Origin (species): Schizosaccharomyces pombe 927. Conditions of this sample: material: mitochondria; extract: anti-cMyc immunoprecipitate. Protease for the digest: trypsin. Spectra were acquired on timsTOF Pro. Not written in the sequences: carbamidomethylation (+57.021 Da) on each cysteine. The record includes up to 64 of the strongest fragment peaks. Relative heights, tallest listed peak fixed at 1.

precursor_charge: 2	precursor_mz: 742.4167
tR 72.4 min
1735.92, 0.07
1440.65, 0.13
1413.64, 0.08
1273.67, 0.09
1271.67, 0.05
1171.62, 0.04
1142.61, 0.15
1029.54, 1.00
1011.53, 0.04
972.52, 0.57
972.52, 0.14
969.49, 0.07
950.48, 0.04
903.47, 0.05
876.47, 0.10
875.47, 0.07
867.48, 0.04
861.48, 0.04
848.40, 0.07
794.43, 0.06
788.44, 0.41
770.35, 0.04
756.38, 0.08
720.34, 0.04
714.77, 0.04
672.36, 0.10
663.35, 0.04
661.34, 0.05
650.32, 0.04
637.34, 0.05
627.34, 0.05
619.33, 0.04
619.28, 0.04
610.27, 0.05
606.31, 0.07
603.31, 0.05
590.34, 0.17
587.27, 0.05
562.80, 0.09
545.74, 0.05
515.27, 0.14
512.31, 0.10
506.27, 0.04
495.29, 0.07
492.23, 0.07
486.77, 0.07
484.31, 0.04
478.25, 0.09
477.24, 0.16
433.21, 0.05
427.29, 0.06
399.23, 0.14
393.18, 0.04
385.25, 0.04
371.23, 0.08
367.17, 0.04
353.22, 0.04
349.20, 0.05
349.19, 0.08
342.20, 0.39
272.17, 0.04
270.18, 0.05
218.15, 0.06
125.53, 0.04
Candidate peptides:
1. IVEIGPSPTLAGMAK - 99%
Formula: C66H114N16O20S
Precursor error: +4.9 ppm
Bond coverage: 10 of 14
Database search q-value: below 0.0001
Protein match: Fatty acid synthase subunit alpha (fas2, Q10289)
Location: 45-59
Measured neutral mass: 1482.819 Da
Identified fragments: y11 at 1029.54 | y10 at 972.52 | y8 at 788.44 | b3 at 342.20 | y6 at 590.34 | y5 at 477.24 | y12 at 1142.61 | internal-VEIG at 399.23 | y11^2 at 515.27 | b9-H2O at 876.47 | b5 at 512.31 | y10-NH3^2 at 478.25 | y12-H2O^2 at 562.80 | y3 at 349.19 | y9 at 875.47 | y2 at 218.15 | y13-H2O^2 at 627.34 | y13 at 1271.67 | a5 at 484.31 | y11-H2O^2 at 506.27 | y11-H2O at 1011.53